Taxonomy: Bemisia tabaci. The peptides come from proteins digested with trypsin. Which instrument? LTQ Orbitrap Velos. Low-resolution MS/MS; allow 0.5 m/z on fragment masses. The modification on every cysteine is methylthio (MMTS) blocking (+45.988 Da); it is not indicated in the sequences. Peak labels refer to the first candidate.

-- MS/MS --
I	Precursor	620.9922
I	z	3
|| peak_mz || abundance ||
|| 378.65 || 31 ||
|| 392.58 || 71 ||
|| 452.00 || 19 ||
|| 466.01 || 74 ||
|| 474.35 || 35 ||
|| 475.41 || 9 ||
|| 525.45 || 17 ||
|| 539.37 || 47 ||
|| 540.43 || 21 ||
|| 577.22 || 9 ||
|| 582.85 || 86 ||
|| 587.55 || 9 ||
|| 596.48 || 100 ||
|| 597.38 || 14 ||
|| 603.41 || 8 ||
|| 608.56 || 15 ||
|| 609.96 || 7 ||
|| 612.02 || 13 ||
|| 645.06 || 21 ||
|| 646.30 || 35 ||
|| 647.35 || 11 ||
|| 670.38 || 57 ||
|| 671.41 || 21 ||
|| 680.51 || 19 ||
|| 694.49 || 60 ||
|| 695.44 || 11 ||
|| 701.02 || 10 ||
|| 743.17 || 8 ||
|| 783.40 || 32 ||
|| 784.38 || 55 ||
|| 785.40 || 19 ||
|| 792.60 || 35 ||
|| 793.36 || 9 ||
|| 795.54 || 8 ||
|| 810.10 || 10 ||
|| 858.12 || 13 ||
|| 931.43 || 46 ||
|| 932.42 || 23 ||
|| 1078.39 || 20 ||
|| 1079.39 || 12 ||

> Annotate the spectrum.
b(8)^2+ or y(8)^2+ 466.01
y(4) 474.35
y(4) isotope 475.41
b(9)^2+ 539.37
y(15)^3+ 582.85
b(10)^2+ 596.48
y(10)^2+ 608.56
b(11)^2+ 645.06
b(6) 646.30
b(6) isotope 647.35
y(6) 670.38
y(6) isotope 671.41
b(12)^2+ 694.49
b(13)^2+ 743.17
b(7) 783.40
y(7) 784.38
y(7) isotope 785.40
b(14)^2+ 792.60
y(14)^2+ 795.54
b(15)^2+ 858.12
y(8) 931.43
y(8) isotope 932.42

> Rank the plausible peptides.
DRFGGLHFFNPVPVMK (99%)

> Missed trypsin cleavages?
missed=1; after R2.

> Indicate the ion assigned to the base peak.
You are looking at b(10)^2+ at m/z 596.48, which corresponds to the first 10 residues (DRFGGLHFFN), charge 2+.

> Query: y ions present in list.
y4, y6, y7, y8, y10, y14 and y15.